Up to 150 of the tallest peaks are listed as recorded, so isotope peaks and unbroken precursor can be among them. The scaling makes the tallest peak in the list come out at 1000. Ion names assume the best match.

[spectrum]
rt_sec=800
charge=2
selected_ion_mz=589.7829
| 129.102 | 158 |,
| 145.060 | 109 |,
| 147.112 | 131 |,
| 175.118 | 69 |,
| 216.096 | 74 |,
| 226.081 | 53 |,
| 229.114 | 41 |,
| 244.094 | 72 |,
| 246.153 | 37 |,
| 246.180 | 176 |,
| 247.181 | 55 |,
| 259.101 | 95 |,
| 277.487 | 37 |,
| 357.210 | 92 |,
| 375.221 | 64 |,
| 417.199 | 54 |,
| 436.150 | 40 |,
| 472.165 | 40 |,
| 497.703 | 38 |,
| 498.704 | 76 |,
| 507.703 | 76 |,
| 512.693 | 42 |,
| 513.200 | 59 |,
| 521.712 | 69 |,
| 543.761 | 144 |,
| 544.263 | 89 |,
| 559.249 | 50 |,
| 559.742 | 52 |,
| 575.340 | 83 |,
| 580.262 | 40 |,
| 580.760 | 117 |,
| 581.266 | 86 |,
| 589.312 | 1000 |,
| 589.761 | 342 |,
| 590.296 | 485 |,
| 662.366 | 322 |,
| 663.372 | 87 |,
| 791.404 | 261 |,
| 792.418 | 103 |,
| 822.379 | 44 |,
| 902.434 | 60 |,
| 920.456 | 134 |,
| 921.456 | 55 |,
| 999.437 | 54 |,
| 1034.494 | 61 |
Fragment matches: 129.10 is y1-H2O | 145.06 is b2 | 147.11 is y1 | 246.18 is y2 | 247.18 is y2 iso1 | 259.10 is b3 | 357.21 is y3-H2O | 375.22 is y3 | 417.20 is internal ESTV | 575.34 is y5 | 580.76 is prec-H2O++ | 581.27 is prec-H2O++ iso1 | 662.37 is y6 | 663.37 is y6 iso1 | 791.40 is y7 | 902.43 is y8-H2O | 920.46 is y8 | 921.46 is y8 iso1 | 1034.49 is y9
Ranking: {"SGNEESTVEVK": "99%"}
Modified residues: none
Formula: C47H79N13O22
Cleavages seen: 8 of 10
From protein: Protein CASC3 (casc-3, G5EDE4)
Residues: 14-24
Organism: Caenorhabditis elegans
Measured neutral mass: 1177.551 Da

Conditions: Derived from Caenorhabditis elegans. Sample details: material: embryos; treatment: heat stress (26 °C); extract: GFP-Trap immunoprecipitation. Digested with trypsin. The mass spectrometer used was Orbitrap Exploris 480, with HCD as the fragmentation method.